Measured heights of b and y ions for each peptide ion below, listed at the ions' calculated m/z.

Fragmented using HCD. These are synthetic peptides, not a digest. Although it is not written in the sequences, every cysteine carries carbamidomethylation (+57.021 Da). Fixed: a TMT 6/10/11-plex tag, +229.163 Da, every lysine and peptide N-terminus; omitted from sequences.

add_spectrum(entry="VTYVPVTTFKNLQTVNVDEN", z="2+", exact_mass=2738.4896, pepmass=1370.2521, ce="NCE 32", mz_array=[329.2386, 377.1303, 430.2863, 590.2416, 593.3496, 689.3101, 692.4180, 789.4708, 797.9841, 855.0056, 888.5392, 911.5476, 975.5768, 989.5869, 1026.1007, 1075.6349, 1090.6345, 1132.6564, 1182.1906, 1237.7030, 1239.7041, 1304.2253], intensity_array=[21, 2, 15, 2, 50, 1, 100, 1, 4, 6, 6, 7, 16, 3, 13, 16, 1, 14, 10, 1, 12, 5], label=["b1", "y3", "b2", "y5", "b3", "y6", "b4", "b5", "b10++", "b11++", "b6", "b12++", "b13++", "b7", "b14++", "b15++", "b8", "b16++", "b17++", "b9", "b18++", "b19++"])

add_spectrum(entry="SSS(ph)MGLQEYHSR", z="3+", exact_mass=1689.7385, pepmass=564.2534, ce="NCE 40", mz_array=[175.1190, 200.1086, 262.1510, 281.6403, 317.2022, 346.1616, 399.2099, 404.2343, 562.2732, 571.2326, 691.3158, 702.2731, 759.2946, 819.3744, 872.3787, 932.4584, 989.4799], intensity_array=[71, 27, 69, 14, 27, 2, 63, 16, 100, 6, 93, 2, 42, 71, 6, 7, 8], label=["y1", "y3++", "y2", "y4++", "b1", "y5++", "y3", "b2", "y4", "b3", "y5", "b4", "b5", "y6", "b6", "y7", "y8"])

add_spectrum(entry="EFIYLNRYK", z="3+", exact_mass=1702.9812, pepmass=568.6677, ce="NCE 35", mz_array=[270.1732, 348.2237, 359.2128, 376.2757, 405.2452, 461.7872, 506.2812, 539.3391, 543.3189, 583.3320, 599.8609, 619.3653, 664.8636, 673.3951, 782.4286, 809.4831, 895.5127, 922.5671, 1009.5556, 1085.6305], intensity_array=[2, 8, 41, 85, 7, 5, 54, 85, 22, 46, 15, 100, 10, 51, 59, 3, 14, 2, 3, 5], label=["y2++", "y3++", "b1", "y1", "y4++", "y5++", "b2", "y2", "y6++", "b7++", "y7++", "b3", "b8++", "y8++", "b4", "y4", "b5", "y5", "b6", "y6"])

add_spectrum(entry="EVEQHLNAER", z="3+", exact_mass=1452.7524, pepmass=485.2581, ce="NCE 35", mz_array=[175.1190, 304.1616, 359.2128, 370.1959, 375.1987, 426.7243, 434.2252, 458.2812, 483.2663, 489.2416, 540.2878, 548.2807, 575.8063, 587.3238, 602.3256, 640.3276, 715.3824, 739.3846, 852.4413, 867.4431], intensity_array=[52, 6, 27, 31, 23, 51, 3, 37, 8, 100, 9, 2, 3, 67, 77, 2, 70, 14, 3, 2], label=["y1", "y2", "b1", "y6++", "y3", "b5++", "y7++", "b2", "b6++", "y4", "b7++", "y9++", "b8++", "b3", "y5", "b9++", "b4", "y6", "b5", "y7"])